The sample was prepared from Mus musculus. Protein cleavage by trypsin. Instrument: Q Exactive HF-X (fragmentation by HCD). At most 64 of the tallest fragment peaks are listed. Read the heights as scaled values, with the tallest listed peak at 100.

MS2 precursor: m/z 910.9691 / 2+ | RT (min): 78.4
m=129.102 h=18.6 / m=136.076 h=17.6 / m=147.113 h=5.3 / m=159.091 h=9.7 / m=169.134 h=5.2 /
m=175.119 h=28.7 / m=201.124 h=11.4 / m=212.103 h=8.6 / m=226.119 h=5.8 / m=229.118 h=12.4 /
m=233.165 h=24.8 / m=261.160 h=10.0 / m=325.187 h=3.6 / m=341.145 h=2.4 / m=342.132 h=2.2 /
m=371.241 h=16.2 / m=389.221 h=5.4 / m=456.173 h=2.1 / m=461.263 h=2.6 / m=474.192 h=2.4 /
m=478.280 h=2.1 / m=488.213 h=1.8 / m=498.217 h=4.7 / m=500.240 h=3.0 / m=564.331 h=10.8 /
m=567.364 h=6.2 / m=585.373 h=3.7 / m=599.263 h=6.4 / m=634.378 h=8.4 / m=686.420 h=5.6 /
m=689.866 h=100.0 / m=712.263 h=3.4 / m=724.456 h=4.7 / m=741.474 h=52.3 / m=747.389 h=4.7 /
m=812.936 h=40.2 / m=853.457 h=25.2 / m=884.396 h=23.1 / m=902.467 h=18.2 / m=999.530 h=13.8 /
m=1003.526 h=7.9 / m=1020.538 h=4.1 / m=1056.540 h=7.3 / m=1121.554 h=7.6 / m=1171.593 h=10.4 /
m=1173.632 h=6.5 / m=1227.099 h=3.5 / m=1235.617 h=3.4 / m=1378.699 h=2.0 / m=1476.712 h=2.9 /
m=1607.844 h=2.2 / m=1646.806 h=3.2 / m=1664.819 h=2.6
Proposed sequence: DIVDGMGITGVEGVFRR
Est. probability: 99%
Elemental formula: C78H129N23O25S; Calculated monoisotopic mass: 1819.9251 Da; Precursor mass error: -0.8 ppm; Intensity explained: 40%; Bond coverage: 8 of 16; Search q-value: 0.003; Source protein: Serine-protein kinase ATM (Atm, Q62388); Organism: Mus musculus
Peaks accounted for:
ion	m/z
y13²⁺	689.866
y1	175.119
y16²⁺	853.457
p-NH3²⁺	902.467
b2	229.118
a2	201.124
y5	634.378
y9-NH3	1003.526
y11-NH3	1173.632
y14²⁺	747.389
b16	1646.806
b5	500.240
y14-NH3	1476.712
y3-NH3	461.263
y3	478.280
y13	1378.699